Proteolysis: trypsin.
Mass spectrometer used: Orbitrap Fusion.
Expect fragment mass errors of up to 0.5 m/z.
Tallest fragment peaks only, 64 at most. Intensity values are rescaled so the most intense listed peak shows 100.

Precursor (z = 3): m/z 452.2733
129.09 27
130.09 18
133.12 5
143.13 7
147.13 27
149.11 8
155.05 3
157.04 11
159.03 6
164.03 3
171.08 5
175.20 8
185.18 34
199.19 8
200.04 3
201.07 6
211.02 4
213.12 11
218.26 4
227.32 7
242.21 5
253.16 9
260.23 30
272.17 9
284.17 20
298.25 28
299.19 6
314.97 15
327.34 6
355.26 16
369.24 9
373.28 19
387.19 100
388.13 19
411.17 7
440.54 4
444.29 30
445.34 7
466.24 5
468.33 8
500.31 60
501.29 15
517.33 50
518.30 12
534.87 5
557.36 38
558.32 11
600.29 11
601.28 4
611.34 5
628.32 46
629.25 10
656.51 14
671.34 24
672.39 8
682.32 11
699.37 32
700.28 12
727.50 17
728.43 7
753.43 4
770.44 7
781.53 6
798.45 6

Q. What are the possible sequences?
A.
#1 RDDLQAVIALLK [99%]

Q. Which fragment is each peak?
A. a1 or y1-H2O = 129.09; y1 = 147.13; y2-H2O = 242.21; y2 = 260.23; b2 = 272.17; b5++ = 314.97; y3-H2O = 355.26; b3-H2O = 369.24; y3 = 373.28; b3 = 387.19; b3 isotope = 388.13; y4 = 444.29; y4 isotope = 445.34; b4 = 500.31; b4 isotope = 501.29; y5 = 557.36; y5 isotope = 558.32; a5 or y11++ = 600.29; b5-NH3 = 611.34; b5 = 628.32; b5 isotope = 629.25; y6 = 656.51; b6-NH3 = 682.32; b6 = 699.37; b6 isotope = 700.28; y7 = 727.50; y7 isotope = 728.43; b7 = 798.45

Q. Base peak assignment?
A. The peak at m/z 387.19 is b3: the first 3 residues (RDD), charge 1+.

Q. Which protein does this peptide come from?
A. Nucleotide-binding protein MSMEG_1165 (MSMEG_1165, A0QRM0), residues 138 to 149.

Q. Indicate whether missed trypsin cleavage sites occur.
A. The enzyme failed to cut after R1, giving a count of 1.

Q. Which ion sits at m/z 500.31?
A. Peak at m/z 500.31, assigned b4: the first 4 residues (RDDL), charge 1+.